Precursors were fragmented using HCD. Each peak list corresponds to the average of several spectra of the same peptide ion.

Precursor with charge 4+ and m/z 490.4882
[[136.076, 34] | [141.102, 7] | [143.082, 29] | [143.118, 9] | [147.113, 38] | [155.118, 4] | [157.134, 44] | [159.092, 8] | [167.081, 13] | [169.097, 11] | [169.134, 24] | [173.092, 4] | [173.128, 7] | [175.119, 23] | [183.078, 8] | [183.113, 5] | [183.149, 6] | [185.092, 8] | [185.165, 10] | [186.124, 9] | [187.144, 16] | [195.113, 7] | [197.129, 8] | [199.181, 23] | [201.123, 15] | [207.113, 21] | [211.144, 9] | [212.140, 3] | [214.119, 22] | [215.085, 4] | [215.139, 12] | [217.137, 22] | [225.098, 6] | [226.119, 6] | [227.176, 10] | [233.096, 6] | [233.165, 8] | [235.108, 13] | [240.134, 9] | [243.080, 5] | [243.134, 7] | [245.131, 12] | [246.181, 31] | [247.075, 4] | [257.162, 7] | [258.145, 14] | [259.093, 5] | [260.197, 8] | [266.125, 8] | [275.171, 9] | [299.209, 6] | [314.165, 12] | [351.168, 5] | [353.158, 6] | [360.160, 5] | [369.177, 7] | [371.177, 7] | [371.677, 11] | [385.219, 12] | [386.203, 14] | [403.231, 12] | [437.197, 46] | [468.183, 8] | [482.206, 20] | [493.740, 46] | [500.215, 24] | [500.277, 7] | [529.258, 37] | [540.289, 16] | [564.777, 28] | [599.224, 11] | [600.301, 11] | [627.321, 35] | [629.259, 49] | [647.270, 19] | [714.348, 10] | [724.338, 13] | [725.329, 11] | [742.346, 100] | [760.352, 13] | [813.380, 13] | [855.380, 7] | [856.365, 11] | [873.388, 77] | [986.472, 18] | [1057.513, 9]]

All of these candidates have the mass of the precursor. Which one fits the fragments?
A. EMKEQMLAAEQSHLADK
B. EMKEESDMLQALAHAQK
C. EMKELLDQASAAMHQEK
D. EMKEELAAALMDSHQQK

D, sequence EMKEELAAALMDSHQQK.

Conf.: near certain, 99%
Peak annotations: 742.346 y6 | 873.388 y7 | 629.259 b5-H2O | 437.197 y7++ | 493.740 y8++ | 147.113 y1 | 529.258 y9++ | 627.321 y5 | 143.082 int. AA | 564.777 y10++ | 500.215 b4-H2O | 214.119 int. AAA | 217.137 int. LM-CO | 647.270 b5 | 986.472 y8 | 540.289 y4 | 386.203 y3-NH3 | 258.145 y2-NH3 | 813.380 b7-H2O | 724.338 y6-H2O | 760.352 b6 | 385.219 y3-H2O | 245.131 int. LM | 403.231 y3 | 215.139 int. EL-CO | 314.165 y5++ | 600.301 y11++ | 371.677 y6++ | 725.329 y6-H2O 13C | 856.365 y7-NH3 | 275.171 y2 | 1057.513 y9 | 468.183 int. DSHQ | 266.125 int. HQ | 243.134 int. EL | 371.177 b3-H2O | 855.380 y7-H2O | 257.162 y2-H2O | 500.277 int. KEEL | 353.158 int. SHQ | 225.098 int. SH | 233.096 a2 | 360.160 int. LMD | 243.080 b2-H2O | 259.093 int. EE | 247.075 int. MD